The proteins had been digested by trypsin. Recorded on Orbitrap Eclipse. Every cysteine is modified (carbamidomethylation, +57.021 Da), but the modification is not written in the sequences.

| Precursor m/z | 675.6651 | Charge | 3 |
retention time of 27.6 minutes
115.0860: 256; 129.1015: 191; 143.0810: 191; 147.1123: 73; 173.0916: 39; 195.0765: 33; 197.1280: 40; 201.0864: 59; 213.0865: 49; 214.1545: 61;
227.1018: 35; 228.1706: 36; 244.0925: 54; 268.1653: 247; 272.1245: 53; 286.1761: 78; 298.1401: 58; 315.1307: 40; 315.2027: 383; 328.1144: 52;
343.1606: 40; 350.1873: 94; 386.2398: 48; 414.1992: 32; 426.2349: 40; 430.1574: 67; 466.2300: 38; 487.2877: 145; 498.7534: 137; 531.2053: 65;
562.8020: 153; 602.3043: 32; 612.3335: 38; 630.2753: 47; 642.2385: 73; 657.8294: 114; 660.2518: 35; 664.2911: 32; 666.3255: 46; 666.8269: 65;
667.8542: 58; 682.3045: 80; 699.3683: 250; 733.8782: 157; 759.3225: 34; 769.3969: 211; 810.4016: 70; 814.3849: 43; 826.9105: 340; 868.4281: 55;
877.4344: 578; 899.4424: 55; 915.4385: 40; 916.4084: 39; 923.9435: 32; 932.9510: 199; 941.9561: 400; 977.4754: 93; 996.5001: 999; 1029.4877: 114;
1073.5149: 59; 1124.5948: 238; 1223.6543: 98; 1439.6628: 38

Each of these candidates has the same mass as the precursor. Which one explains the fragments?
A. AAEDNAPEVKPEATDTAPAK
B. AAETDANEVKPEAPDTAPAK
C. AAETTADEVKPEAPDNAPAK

(B)

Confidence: 0.99
Peak labels:
a2	115.0860
y1-H2O	129.1015
b2	143.0810
y1	147.1123
TA internal	173.0916
AE internal	201.0864
PD internal	213.0865
PE internal	227.1018
VK internal	228.1706
NE internal	244.0925
b3	272.1245
PEA internal	298.1401
ANE internal	315.1307
y3	315.2027
NEV internal	343.1606
y7²⁺	350.1873
y4	386.2398
ANEV internal	414.1992
KPEA internal	426.2349
DANE internal	430.1574
y5	487.2877
y10²⁺	498.7534
y11²⁺	562.8020
y12²⁺	612.3335
y13-H2O²⁺	667.8542
y7	699.3683
y14²⁺	733.8782
y15²⁺	769.3969
y16²⁺	826.9105
y17-H2O²⁺	868.4281
y17²⁺	877.4344
y9	899.4424
y18-H2O²⁺	932.9510
y18²⁺	941.9561
y19²⁺	977.4754
y10	996.5001
b10	1029.4877
y11	1124.5948
y12	1223.6543